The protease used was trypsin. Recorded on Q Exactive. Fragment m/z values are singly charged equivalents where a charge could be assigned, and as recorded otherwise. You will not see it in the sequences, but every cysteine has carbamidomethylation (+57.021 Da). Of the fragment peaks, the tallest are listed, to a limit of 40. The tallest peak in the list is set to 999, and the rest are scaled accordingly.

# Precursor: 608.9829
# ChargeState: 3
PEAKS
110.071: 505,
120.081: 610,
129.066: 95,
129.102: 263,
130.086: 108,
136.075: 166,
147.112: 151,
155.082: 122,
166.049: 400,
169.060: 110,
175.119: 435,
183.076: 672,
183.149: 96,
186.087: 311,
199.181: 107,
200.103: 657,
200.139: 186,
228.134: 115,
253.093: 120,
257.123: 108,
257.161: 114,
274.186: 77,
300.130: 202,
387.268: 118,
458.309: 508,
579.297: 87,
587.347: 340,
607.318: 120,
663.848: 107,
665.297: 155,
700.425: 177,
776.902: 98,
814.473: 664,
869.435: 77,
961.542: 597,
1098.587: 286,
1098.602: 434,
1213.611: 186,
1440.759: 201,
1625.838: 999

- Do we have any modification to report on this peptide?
  No modification to report.

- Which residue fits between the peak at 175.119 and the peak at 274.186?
  The gap is 99.067, which matches valine (V), residue mass 99.068.

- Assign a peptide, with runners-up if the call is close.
  AQGQNIDHFNLEAIVR [0.99]

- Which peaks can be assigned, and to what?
  110.071 is H immonium | 120.081 is F immonium | 175.119 is y1 | 183.076 is b2-NH3 | 186.087 is internal-QG | 200.103 is b2 | 200.139 is internal-NI-CO | 228.134 is internal-NI | 253.093 is internal-DH | 257.123 is b3 | 257.161 is y2-NH3 | 274.186 is y2 | 300.130 is internal-GQN | 387.268 is y3 | 458.309 is y4 | 587.347 is y5 | 607.318 is y10^2 | 700.425 is y6 | 814.473 is y7 | 961.542 is y8 | 1098.602 is y9 | 1213.611 is y10 | 1440.759 is y12 | 1625.838 is y14